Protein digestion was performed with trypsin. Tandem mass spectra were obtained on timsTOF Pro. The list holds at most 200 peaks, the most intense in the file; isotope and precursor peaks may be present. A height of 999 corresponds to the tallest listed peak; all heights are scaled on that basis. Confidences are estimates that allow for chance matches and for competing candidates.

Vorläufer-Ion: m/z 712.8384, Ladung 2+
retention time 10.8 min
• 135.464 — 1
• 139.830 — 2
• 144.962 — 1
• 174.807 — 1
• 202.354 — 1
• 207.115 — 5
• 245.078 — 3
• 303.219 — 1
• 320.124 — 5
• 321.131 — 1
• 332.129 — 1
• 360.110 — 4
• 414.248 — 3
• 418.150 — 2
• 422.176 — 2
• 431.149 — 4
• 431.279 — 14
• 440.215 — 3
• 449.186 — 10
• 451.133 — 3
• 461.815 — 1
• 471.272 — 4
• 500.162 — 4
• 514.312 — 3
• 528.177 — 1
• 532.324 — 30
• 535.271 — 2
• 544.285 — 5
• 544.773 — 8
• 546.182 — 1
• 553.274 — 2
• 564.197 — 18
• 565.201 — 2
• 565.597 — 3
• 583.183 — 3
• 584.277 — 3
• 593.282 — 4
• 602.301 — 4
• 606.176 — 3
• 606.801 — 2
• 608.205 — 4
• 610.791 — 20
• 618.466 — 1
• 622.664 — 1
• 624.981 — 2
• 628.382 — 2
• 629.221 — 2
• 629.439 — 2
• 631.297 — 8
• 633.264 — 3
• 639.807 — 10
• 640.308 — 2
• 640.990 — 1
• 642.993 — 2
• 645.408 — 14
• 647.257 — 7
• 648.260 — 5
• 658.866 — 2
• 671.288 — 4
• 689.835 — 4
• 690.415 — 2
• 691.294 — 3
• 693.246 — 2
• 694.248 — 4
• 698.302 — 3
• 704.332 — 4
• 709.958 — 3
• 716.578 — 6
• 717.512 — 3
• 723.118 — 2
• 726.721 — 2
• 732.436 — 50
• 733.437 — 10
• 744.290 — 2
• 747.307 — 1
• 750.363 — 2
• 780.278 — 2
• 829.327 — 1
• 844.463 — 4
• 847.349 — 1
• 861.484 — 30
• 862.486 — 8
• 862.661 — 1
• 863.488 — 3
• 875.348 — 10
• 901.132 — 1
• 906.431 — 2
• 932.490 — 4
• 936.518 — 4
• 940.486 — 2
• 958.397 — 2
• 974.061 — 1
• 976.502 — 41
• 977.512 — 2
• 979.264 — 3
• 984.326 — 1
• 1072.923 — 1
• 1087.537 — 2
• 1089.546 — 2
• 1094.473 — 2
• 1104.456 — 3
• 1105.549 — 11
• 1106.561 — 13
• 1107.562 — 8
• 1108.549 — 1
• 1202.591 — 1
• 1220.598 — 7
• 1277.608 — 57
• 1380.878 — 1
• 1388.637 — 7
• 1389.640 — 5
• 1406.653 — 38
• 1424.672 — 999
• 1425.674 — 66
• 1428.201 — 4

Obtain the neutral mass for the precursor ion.
Subtract 1.00728 from the m/z and multiply the result by 2: 1423.662 Da.

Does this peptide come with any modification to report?
No, none to report.

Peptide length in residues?
12 amino acid residues.

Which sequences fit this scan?
FGDEDESLTQKR - 99%

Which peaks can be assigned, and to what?
* 303.219 = y2
* 431.279 = y3
* 532.324 = y4
* 645.408 = y5
* 732.436 = y6
* 861.484 = y7
* 976.502 = y8
* 1105.549 = y9
* 553.274 = y9 2+
* 1220.598 = y10
* 610.791 = y10 2+
* 1277.608 = y11
* 320.124 = b3
* 564.197 = b5
* 693.246 = b6
* 780.278 = b7
* 414.248 = y3-NH3
* 514.312 = y4-H2O
* 628.382 = y5-NH3
* 844.463 = y7-NH3
* 1087.537 = y9-H2O
* 544.285 = y9-H2O 2+
* 544.773 = y9-NH3 2+
* 1202.591 = y10-H2O
* 546.182 = b5-H2O
* 875.348 = b8-H2O
* 1104.456 = b10-H2O
* 704.332 = parent-NH3 2+
* 1424.672 = parent
* 565.201 = b5 13C
* 733.437 = y6 13C
* 862.486 = y7 13C
* 863.488 = y7 13C2
* 977.512 = y8 13C
* 1106.561 = y9 13C
* 1107.562 = y9 13C2
* 1425.674 = parent 13C

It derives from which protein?
Endoplasmin (AM587_10017650, A0A0W8C7F1), residues 633 to 644; number of other genes with the same peptide: 3.

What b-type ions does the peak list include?
b3, b5, b6 and b7.

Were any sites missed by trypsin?
missed=1; after K11.